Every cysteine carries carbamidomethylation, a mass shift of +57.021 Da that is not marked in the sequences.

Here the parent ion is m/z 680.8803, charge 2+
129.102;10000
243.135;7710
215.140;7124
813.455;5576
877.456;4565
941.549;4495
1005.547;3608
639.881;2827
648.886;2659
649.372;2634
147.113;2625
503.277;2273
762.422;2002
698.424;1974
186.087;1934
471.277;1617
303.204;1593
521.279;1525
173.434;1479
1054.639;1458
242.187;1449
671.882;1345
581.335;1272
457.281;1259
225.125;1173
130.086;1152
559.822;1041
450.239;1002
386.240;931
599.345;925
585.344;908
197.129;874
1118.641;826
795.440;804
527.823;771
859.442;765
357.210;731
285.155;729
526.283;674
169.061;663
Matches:
- ELIKDLQAM(+15.99)GVK: confident
Mods: oxidation on M9
Chemical formula: C59H105N15O19S
Theoretical neutral mass: 1359.7432 Da
Precursor mass error: +2.1 ppm
Source protein: Fructose-1,6-bisphosphatase (glpX, D5RCD7)
Location: 179-190
Species: Fusobacterium nucleatum
Measured neutral mass: 1359.746 Da
Explained peaks: 129.102: y1-H2O, 130.086: y1-NH3, 147.113: y1, 215.140: a2, 225.125: b2-H2O, 242.187: internal IK, 243.135: b2, 303.204: y3, 386.240: y4-CH4SO, 450.239: y4, 457.281: y5-CH4SO, 471.277: y9-CH4SO 2+, 503.277: y9 2+, 521.279: y5, 527.823: y10-CH4SO 2+, 559.822: y10 2+, 581.335: b5-H2O, 599.345: b5, 648.886: p-CH4SO 2+, 671.882: p-H2O 2+, 698.424: y7-CH4SO, 762.422: y7, 813.455: y8-CH4SO, 859.442: y8-H2O, 877.456: y8, 941.549: y9-CH4SO, 1005.547: y9, 1054.639: y10-CH4SO, 1118.641: y10

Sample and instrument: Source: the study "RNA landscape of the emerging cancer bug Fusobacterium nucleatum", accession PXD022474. The origin of the sample is Fusobacterium nucleatum subsp. nucleatum ATCC 23726. Conditions of this sample: strain: ATCC 23726. Protease used: trypsin. MS2 spectra: HCD, acquired on Orbitrap Fusion.